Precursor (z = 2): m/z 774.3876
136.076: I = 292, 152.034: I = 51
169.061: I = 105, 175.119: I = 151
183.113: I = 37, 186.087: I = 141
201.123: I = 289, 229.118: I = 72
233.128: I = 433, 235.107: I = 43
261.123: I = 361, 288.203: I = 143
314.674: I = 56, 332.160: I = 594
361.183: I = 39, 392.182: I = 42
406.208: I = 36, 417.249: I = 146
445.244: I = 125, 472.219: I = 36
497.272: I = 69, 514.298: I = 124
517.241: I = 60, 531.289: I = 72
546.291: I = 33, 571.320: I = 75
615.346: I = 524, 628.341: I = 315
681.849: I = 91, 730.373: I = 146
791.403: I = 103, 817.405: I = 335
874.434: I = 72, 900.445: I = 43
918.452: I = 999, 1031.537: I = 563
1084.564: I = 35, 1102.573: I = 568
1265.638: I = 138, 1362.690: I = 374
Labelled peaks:
175.119: y1 +R
288.203: y2 +L
417.249: y3 +E
514.298: y4 +P
615.346: y5 +T
730.373: y6 +D
817.405: y7 +S
918.452: y8 +T
1031.537: y9 +I
1102.573: y10 +A
1265.638: y11 +Y
1362.690: y12 +P
681.849: y12++
186.087: b2 +GQ
517.241: b5 +PYA
497.272: y4-NH3
900.445: y8-H2O
1084.564: y10-H2O
169.061: b2-NH3
233.128: internal PY-CO
235.107: internal YA
261.123: internal PY
332.160: internal PYA
445.244: internal PYAI
546.291: internal PYAIT
136.076: Imm-Y
Ranked matches:
1. GQPYAITSDTPELR (confidence 99%)
Modified residues: none
Molecular formula: C67H106N18O24
Explained intensity: 84%
Cleavages seen: 12 of 13
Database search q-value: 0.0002
Neutral mass: 1546.761 Da
Order not shown by the fragments: G1-Q2

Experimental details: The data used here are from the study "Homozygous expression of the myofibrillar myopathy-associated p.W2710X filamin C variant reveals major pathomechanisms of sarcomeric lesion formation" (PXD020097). Sample: Mus musculus. Experimental condition: material: soleus muscle fiber sarcoplasm, laser-microdissected; extract: tryptic digest. The protease here was trypsin. The mass spectrometer used for acquisition was Q Exactive.